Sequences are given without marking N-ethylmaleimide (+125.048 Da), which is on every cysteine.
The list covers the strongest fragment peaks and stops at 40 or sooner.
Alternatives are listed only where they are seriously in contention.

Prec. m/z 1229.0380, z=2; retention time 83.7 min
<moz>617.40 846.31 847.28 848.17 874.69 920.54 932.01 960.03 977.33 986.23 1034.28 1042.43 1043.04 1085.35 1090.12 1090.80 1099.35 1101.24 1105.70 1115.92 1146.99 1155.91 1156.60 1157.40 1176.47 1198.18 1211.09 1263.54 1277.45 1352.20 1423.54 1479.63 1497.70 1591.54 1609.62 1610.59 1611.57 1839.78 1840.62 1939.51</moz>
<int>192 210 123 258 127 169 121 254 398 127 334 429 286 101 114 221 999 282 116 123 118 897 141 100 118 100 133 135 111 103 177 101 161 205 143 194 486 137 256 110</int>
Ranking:
1) CFFADNHGYTAASVTNDNSGLK: 98%
Mods: only the fixed ones
Formula: C106H153N29O37S
Mass error: -3.6 ppm
Bond coverage: 10 of 21
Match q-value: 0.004
Protein: Sucrase-isomaltase, intestinal (Sis, F8VQM5)
Residues: 96-117
Peptide ends: one end was not made by the enzyme
Order not fixed by the main ion series: C1-D5, N6-H7, G8-Y9, S13-V14, T15-D17, N18-G20
Fragment ions: 848.17 y8 | 874.69 y17²⁺ | 960.03 b7 | 1034.28 y10 | 1099.35 b20²⁺ | 1155.91 b21²⁺ | 1176.47 y12 | 1263.54 b10-H2O | 1277.45 y13 | 1352.20 b11 | 1423.54 b12 | 1479.63 y15-H2O | 1497.70 y15 | 1591.54 b14-H2O | 1609.62 b14 | 1939.51 b17

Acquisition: Proteins were digested with trypsin. Spectra from Orbitrap Fusion Lumos, fragmentation method CID. Fragments were measured at unit resolution, so match them within 0.5 m/z.